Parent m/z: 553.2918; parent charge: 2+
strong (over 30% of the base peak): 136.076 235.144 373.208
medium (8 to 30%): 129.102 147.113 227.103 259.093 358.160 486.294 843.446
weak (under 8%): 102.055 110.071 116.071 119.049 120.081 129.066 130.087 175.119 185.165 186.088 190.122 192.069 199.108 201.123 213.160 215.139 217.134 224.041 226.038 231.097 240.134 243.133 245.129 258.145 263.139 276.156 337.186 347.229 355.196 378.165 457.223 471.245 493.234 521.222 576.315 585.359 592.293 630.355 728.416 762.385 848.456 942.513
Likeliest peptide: YVDE[Methyl]VIPEK
ID confidence: high, 90%
Modifications: methylation on E4
Calculated mass: 1104.5703 Da
Mass error: -1.1 ppm
Matched intensity: 90%
Species: Bacillus subtilis
Measured neutral mass: 1104.569 Da
Residues whose order the peaks leave open: none
Fragment assignments:
- 136.076: immonium Y
- 373.208: y3
- 235.144: a2
- 358.160: internal-VDE[Methyl]
- 843.446: y7
- 259.093: internal-DE[Methyl]
- 147.113: y1
- 227.103: internal-PE
- 486.294: y4
- 129.102: y1-H2O
- 263.139: b2
- 378.165: b3
- 276.156: y2
- 942.513: y8
- 130.087: y1-NH3
- 199.108: internal-PE-CO
- 258.145: y2-H2O
- 231.097: internal-DE[Methyl]-CO
- 728.416: y6
- 471.245: internal-DE[Methyl]VI
- 355.196: y3-H2O
- 521.222: b4
- 185.165: internal-VI-CO
- 215.139: internal-E[Methyl]V-CO
- 585.359: y5
- 243.133: internal-E[Methyl]V
- 213.160: internal-VI
- 102.055: immonium E
- 245.129: b2-H2O

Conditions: The sample was taken from Bacillus subtilis subsp. subtilis str. 168. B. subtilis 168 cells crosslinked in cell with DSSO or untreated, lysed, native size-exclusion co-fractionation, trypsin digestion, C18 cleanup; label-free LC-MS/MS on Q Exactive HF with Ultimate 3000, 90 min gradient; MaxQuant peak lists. Experimental condition: strain: 168. Digestion: trypsin.